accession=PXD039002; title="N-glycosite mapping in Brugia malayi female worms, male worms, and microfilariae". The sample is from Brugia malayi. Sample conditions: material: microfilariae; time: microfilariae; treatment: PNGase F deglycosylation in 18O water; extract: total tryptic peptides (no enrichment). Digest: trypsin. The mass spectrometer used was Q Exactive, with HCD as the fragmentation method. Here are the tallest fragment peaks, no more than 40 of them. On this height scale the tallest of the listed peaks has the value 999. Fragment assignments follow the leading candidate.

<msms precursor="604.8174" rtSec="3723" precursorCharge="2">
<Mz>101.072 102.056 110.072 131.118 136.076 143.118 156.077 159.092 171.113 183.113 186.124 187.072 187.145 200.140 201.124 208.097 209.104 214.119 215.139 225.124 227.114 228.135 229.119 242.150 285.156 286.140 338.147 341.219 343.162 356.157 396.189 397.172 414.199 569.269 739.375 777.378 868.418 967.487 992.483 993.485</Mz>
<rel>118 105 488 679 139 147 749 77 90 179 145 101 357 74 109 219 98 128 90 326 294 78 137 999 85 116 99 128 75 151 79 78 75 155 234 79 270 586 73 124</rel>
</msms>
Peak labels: 156.08 [y(1)+ +H]; 227.11 [y(2)+ +A]; 356.16 [y(3)+ +E]; 569.27 [y(5)+ +NV]; 739.38 [y(7)+ +GI]; 868.42 [y(8)+ +E]; 967.49 [y(9)+ +V]; 242.15 [b(2)+ +LQ]; 341.22 [b(3)+ +V]; 209.10 [y(2)-H2O+]; 338.15 [y(3)-H2O+]; 225.12 [b(2)-NH3+]; 143.12 [int. GI-CO]; 171.11 [int. GI]; 186.12 [int. NV-CO]; 187.07 [int. EG]; 200.14 [int. QV-CO]; 201.12 [int. VE-CO]; 214.12 [int. NV]; 228.14 [int. QV]; 229.12 [int. VE]; 285.16 [int. GIN]; 286.14 [int. VEG]; 343.16 [int. NVE]; 414.20 [int. QVEG]; 101.07 [immonium Q]; 102.06 [immonium E]; 110.07 [immonium H]
First choice: LQVEGINVEAH (99%)
Explained intensity: 74%
Cleavages seen: 7 of 10
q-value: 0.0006
Protein: BMA-NAP-1 (Bma-nap-1, A0A0K0J8P5)
Organism: Brugia malayi
Precursor neutral mass: 1207.620 Da
Specificity: one end was not made by the enzyme
Stretches of unproven order: L1-Q2, G5-I6, N7-V8